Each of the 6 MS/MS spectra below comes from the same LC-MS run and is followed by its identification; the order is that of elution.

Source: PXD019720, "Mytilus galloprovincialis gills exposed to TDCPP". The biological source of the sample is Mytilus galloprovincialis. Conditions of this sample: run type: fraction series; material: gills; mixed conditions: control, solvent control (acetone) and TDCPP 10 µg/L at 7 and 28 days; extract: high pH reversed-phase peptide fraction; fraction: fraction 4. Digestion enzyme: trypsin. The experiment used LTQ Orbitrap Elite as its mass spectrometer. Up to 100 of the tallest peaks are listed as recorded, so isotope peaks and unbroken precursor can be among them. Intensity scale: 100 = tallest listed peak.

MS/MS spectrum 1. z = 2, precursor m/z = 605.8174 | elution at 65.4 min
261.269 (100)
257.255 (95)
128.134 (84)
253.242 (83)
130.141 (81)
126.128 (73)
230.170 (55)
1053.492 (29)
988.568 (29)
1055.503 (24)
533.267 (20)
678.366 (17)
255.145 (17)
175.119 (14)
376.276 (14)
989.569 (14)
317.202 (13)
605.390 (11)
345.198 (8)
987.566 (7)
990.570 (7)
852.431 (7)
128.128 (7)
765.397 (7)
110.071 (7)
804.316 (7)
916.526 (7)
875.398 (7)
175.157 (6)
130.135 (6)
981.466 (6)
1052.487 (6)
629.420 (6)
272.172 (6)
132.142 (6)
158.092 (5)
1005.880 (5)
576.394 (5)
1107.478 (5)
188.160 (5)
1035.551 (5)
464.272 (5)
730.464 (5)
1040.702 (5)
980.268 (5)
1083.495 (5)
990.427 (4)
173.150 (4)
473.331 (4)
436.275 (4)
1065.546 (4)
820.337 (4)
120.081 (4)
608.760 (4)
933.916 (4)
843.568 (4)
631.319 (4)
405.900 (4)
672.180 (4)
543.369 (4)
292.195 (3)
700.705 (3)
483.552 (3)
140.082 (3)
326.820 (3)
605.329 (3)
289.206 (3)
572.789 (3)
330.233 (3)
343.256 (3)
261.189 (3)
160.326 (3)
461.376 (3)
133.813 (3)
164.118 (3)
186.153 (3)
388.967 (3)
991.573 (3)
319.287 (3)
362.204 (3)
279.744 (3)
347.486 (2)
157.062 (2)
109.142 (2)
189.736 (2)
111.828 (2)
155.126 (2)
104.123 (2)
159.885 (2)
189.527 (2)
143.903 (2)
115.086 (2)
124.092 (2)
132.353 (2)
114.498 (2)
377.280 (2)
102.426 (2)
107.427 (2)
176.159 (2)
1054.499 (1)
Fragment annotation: 120.08 [Imm-F], 126.13 [tag reporter], 128.13 [tag reporter], 128.13 [tag reporter], 130.14 [tag reporter], 130.14 [tag reporter], 158.09 [y1-NH3], 175.12 [y1], 230.17 [tag ion], 255.15 [y2-NH3], 272.17 [y2], 289.21 [a1], 317.20 [b1], 436.28 [a2], 464.27 [b2], 533.27 [y5], 678.37 [b4], 765.40 [b5], 852.43 [b6]
Top candidate: [+229.1629]-SFVDSSSPR 99%
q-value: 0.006 | Protein: Nuclear receptor subfamily 1 group F member 4 (MGAL_10B093835, A0A8B6HRP9) | Neutral mass: 1209.620 Da | Order taken from the database: V3-D4

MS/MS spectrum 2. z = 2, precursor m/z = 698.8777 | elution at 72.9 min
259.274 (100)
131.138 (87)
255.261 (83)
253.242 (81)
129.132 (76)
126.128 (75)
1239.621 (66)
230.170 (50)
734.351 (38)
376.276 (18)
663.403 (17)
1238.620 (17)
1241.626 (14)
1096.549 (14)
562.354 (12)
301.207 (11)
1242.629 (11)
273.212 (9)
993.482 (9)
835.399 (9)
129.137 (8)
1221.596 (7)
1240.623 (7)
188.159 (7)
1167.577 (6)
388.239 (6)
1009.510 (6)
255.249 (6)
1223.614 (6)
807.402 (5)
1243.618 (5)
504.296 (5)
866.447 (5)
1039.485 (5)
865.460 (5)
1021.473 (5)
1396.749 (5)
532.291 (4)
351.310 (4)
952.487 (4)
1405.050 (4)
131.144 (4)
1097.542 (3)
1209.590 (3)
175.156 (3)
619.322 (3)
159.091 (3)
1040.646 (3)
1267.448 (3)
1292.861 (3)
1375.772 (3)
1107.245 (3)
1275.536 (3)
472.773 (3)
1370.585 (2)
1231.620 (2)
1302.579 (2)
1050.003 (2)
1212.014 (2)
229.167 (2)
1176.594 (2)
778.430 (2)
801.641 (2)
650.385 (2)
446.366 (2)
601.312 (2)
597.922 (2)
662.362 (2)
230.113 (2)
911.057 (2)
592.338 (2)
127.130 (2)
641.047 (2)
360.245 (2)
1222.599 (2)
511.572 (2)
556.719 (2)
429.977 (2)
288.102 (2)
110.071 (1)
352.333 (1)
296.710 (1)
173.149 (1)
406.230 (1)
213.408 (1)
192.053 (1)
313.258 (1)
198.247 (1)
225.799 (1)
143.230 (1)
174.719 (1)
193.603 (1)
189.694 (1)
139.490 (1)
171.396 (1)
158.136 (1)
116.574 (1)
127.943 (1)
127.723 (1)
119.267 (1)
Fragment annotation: 126.13 [tag reporter], 127.13 [tag reporter], 129.13 [tag reporter], 129.14 [tag reporter], 131.14 [tag reporter], 131.14 [tag reporter], 159.09 [Imm-W], 230.17 [tag ion], 273.21 [a1], 301.21 [b1], 360.25 [a2], 376.28 [y1], 388.24 [b2], 504.30 [a4], 532.29 [b4], 562.35 [y2], 601.31 [b5-H2O], 619.32 [b5], 663.40 [y3], 734.35 [b6], 778.43 [y4], 807.40 [a7], 835.40 [b7], 865.46 [y5], 952.49 [y6], 993.48 [a8], 1009.51 [y7], 1021.47 [b8], 1096.55 [y8], 1097.54 [y8 iso1], 1396.75 [precursor]
Top candidate: [+229.1629]-ASGSSDTWK[+229.1629] 99%
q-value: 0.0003 | Protein: Dynein heavy chain, axonemal (MGAL_10B063050, A0A8B6DPS1) | Neutral mass: 1395.741 Da | Order taken from the database: none

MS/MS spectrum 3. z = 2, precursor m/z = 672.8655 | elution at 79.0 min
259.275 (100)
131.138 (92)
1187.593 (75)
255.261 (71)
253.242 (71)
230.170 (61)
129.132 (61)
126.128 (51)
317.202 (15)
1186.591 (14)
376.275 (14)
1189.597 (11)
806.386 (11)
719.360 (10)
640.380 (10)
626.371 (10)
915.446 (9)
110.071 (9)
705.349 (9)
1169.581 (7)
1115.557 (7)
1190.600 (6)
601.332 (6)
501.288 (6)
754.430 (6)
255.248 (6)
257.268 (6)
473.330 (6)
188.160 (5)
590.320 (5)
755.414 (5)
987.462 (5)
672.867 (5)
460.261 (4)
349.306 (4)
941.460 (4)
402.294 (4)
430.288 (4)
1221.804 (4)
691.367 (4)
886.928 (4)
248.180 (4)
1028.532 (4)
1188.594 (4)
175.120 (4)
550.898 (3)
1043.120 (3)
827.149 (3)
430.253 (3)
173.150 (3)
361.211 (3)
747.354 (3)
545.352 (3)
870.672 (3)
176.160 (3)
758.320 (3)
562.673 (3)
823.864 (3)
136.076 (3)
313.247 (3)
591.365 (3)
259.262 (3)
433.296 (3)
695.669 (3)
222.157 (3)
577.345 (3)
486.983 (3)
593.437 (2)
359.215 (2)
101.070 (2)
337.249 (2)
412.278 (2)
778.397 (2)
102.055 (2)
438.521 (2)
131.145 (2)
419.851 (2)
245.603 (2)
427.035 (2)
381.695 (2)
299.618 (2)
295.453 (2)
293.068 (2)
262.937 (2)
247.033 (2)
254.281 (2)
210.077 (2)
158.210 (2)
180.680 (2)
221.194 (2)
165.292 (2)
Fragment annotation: 102.06 [Imm-E], 126.13 [tag reporter], 129.13 [tag reporter], 131.14 [tag reporter], 131.15 [tag reporter], 136.08 [Imm-Y], 230.17 [tag ion], 317.20 [b1], 376.28 [y1], 402.29 [a2], 412.28 [b2-H2O], 430.29 [b2], 590.32 [b3], 626.37 [y3], 672.87 [precursor++], 691.37 [a4], 719.36 [b4], 755.41 [y4], 778.40 [a5], 806.39 [b5], 915.45 [y5], 1028.53 [y6]
Top candidate: [+229.1629]-SIC[+57.0215]ESYK[+229.1629] 90%
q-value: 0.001 | Neutral mass: 1343.716 Da | Order taken from the database: none

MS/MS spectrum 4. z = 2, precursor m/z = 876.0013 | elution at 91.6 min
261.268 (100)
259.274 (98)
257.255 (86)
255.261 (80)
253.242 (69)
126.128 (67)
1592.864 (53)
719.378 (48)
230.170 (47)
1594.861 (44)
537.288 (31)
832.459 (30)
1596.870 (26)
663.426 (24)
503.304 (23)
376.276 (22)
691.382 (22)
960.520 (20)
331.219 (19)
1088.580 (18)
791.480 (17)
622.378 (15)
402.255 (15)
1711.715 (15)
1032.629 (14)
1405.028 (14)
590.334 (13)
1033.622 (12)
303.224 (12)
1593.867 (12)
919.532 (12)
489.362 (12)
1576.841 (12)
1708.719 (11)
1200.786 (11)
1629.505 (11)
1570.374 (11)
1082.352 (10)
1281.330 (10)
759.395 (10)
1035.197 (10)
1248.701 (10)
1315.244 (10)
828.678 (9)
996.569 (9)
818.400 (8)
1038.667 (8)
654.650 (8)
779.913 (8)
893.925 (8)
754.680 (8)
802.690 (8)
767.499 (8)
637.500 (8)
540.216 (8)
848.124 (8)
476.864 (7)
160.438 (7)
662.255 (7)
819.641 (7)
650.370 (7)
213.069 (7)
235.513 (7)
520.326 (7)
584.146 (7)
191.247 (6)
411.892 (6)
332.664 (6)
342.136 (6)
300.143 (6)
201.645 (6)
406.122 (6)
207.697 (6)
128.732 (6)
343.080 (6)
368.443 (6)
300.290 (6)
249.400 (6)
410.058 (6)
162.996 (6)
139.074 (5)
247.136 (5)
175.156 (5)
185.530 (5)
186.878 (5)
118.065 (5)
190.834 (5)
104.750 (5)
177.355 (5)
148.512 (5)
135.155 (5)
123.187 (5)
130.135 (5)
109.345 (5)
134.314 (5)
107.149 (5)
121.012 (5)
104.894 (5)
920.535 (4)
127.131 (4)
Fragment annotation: 126.13 [tag reporter], 127.13 [tag reporter], 130.14 [tag reporter], 230.17 [tag ion], 303.22 [a1], 331.22 [b1], 376.28 [y1], 402.26 [b2], 489.36 [y2], 503.30 [b3], 590.33 [b4], 663.43 [y4], 691.38 [a5], 719.38 [b5], 791.48 [y5], 832.46 [b6], 919.53 [y6], 920.54 [y6 iso1], 960.52 [b7], 1032.63 [y7], 1088.58 [b8], 1248.70 [y9]
Top candidate: [+229.1629]-TATSELQQSSLK[+229.1629] 99%
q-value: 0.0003 | Protein: Molecular chaperone DnaK (MGAL_10B029984, A0A8B6FW92) | Neutral mass: 1749.988 Da | Order taken from the database: none

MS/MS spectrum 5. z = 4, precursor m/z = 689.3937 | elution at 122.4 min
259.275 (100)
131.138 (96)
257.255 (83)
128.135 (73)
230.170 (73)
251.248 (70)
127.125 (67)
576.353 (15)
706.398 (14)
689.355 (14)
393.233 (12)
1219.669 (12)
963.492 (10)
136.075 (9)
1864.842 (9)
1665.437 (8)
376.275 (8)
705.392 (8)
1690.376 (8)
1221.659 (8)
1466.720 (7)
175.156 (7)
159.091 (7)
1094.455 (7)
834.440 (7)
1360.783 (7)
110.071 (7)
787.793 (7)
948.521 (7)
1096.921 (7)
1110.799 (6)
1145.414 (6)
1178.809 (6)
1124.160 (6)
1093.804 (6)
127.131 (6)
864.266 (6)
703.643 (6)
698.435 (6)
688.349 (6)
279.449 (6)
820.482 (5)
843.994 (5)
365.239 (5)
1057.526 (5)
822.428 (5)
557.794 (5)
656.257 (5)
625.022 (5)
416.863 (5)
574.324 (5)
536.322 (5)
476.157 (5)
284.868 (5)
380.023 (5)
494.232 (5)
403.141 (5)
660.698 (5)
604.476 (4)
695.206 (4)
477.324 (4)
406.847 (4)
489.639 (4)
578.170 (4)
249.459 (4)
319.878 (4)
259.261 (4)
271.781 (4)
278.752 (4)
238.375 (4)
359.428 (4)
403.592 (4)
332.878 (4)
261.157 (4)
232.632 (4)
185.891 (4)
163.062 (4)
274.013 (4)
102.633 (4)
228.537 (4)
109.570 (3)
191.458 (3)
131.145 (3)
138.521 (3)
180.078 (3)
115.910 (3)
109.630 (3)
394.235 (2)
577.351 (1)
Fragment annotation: 127.13 [tag reporter], 127.13 [tag reporter], 128.14 [tag reporter], 131.14 [tag reporter], 131.15 [tag reporter], 136.08 [Imm-Y], 230.17 [tag ion], 365.24 [a1], 376.28 [y1], 393.23 [b1], 394.24 [b1 iso1], 576.35 [y3], 705.39 [y4], 706.40 [b4], 834.44 [y5], 948.52 [b6], 963.49 [y6]
Top candidate: [+229.1629]-YIAEIEK[+229.1629]EK[+229.1629]EEEAEK[+229.1629] 90%
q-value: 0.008 | Protein: Proteasome subunit alpha type (MGAL_10B051070, A0A8B6HUT7) | Neutral mass: 2753.546 Da | Order taken from the database: I2-E4, I5-E6, K7-K9, A13-E14

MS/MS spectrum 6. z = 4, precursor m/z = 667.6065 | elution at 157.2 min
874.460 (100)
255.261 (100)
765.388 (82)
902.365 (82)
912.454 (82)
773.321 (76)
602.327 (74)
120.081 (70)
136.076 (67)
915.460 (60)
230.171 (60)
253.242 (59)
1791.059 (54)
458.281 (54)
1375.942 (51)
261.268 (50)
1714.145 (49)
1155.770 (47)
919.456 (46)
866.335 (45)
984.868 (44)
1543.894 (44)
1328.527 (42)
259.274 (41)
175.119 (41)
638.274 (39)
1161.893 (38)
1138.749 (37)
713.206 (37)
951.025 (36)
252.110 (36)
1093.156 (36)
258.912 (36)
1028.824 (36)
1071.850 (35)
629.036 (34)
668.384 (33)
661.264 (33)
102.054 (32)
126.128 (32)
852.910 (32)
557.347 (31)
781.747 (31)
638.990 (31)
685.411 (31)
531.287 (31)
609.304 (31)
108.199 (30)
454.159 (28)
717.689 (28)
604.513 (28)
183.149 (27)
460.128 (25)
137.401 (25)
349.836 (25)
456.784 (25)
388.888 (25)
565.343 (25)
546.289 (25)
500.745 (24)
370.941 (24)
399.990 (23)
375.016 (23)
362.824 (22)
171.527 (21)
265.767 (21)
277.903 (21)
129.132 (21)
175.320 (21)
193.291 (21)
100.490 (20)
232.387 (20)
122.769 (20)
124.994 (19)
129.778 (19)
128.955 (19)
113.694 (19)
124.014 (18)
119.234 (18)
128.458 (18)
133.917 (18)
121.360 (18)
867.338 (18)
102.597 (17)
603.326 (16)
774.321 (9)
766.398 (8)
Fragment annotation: 102.05 [Imm-E], 120.08 [Imm-F], 126.13 [tag reporter], 129.13 [tag reporter], 136.08 [Imm-Y], 175.12 [y1], 230.17 [tag ion], 458.28 [b2], 531.29 [y4], 557.35 [b3], 602.33 [y5], 603.33 [y5 iso1], 685.41 [b4], 765.39 [y6], 766.40 [y6 iso1], 912.45 [y7], 915.46 [b6]
Top candidate: [+229.1629]-LDVQDDEGK[+229.1629]SPLFYAVEQR 99%
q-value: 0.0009 | Protein: Uncharacterized protein (MGAL_10B005399, A0A8B6FD06) | Neutral mass: 2666.397 Da | Order taken from the database: L1-D2, E7-L12, V16-Q18